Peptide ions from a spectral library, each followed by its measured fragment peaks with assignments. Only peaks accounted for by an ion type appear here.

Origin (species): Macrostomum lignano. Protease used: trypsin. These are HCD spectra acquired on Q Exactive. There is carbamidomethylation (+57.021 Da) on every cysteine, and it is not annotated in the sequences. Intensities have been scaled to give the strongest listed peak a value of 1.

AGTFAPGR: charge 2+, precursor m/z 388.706
400.230 1.000 y4
329.193 0.960 y3
175.119 0.600 y1
547.298 0.580 y5
120.081 0.562 imm F
344.182 0.358 y7-H2O++
312.167 0.201 y3-NH3
101.071 0.149 a2
129.066 0.130 b2
230.113 0.127 b3
158.092 0.126 y1-NH3
212.103 0.121 b3-H2O
112.087 0.113 imm R-NH3
Estimated confidence: 99%

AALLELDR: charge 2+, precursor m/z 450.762
532.273 1.000 y4
645.357 0.998 y5
175.119 0.696 y1
758.442 0.497 y6
115.087 0.429 a2
199.181 0.388 internal-LL-CO
143.082 0.358 b2
403.230 0.323 y3
256.166 0.311 b3
157.134 0.133 internal-AL-CO
514.262 0.115 y4-H2O
227.176 0.112 internal-LL
273.119 0.100 y2-NH3
125.071 0.093 b2-H2O
243.134 0.092 internal-LE
386.204 0.084 y3-NH3
158.093 0.078 y1-NH3
829.477 0.071 y7
185.128 0.068 internal-AL
290.146 0.062 y2
215.139 0.053 internal-LE-CO
Estimated confidence: 99%

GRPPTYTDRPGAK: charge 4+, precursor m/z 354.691
136.076 1.000 imm Y
201.124 0.943 y2-NH3
311.183 0.539 b3
197.104 0.394 b2-NH3
129.102 0.385 y1-H2O
214.130 0.369 b2
130.087 0.225 y1-NH3
147.113 0.187 y1
372.704 0.172 y7++
744.400 0.149 y7
643.353 0.094 y6
509.285 0.090 b5
372.224 0.085 y4
491.273 0.079 b5-H2O
Estimated confidence: 99%

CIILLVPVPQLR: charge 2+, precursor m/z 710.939
246.127 1.000 a2
274.122 0.796 b2
387.206 0.588 b3
808.502 0.504 y7
921.587 0.329 y8
1034.673 0.268 y9
1147.756 0.227 y10
175.119 0.191 y1
500.291 0.173 b4
496.286 0.159 y4-NH3
227.175 0.131 internal-II
133.043 0.111 a1
226.118 0.107 internal-PQ
340.259 0.100 internal-IIL
513.314 0.095 y4
409.281 0.084 internal-LVPV
359.211 0.081 a3
101.071 0.079 imm Q
296.197 0.074 internal-VPV
Estimated confidence: 99%